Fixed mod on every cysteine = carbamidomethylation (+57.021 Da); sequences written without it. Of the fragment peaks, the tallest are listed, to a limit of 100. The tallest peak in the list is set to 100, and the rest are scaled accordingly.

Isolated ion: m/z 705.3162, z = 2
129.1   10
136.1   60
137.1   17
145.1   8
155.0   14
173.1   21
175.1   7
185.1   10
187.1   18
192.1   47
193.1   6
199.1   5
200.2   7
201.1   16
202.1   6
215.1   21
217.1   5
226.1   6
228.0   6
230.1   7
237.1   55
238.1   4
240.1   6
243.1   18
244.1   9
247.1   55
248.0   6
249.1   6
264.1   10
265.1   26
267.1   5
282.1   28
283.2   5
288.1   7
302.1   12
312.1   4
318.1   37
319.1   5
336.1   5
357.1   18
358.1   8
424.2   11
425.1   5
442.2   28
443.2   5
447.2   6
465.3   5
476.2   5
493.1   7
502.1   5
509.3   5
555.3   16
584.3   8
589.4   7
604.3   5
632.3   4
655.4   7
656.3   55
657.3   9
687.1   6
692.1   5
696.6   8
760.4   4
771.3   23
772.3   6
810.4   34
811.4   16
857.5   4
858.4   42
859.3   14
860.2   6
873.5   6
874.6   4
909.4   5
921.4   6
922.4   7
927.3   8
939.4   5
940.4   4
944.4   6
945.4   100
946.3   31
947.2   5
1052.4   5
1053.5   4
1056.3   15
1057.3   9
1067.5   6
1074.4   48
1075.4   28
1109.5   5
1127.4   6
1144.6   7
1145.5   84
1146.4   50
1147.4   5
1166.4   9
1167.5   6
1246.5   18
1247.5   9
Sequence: YTAESSDTLCPR(+10)
Estimated confidence: firm
Mods: a heavy SILAC label on R12
Theoretical neutral mass: 1408.6168 Da
Error: +0.7 ppm
From protein: Isoleucine--tRNA ligase, mitochondrial (IARS2, Q9NSE4)
Species: Homo sapiens
Order not shown by the fragments: none
Fragment ions: 945.4: y(8), 1145.5: y(10), 237.1: a(2), 247.1: b(2)-H2O, 656.3: y(5), 1146.4: y(10) M+1, 1074.4: y(9), 858.4: y(7), 318.1: b(3)-H2O, 946.3: y(8) M+1, 282.1: y(2), 442.2: y(3), 1075.4: y(9) M+1, 265.1: b(2), 771.3: y(6), 1246.5: y(11), 555.3: y(4), 1056.3: y(9)-H2O, 859.3: y(7) M+1, 424.2: y(3)-H2O, 185.1: y(1), 264.1: y(2)-H2O, 657.3: y(5) M+1, 1247.5: y(11) M+1, 1057.3: y(9)-H2O M+1, 696.6: precursor-H2O²⁺, 927.3: y(8)-H2O, 447.2: b(4)-H2O, 1127.4: y(10)-H2O, 772.3: y(6) M+1, 443.2: y(3) M+1, 465.3: b(4), 336.1: b(3)

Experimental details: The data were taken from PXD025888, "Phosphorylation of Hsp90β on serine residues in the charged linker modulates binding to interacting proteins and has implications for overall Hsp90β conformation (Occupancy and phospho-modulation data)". The analysed material came from Homo sapiens. Which instrument? Orbitrap Fusion. Fragment masses are of low resolution, good to about 0.5 m/z.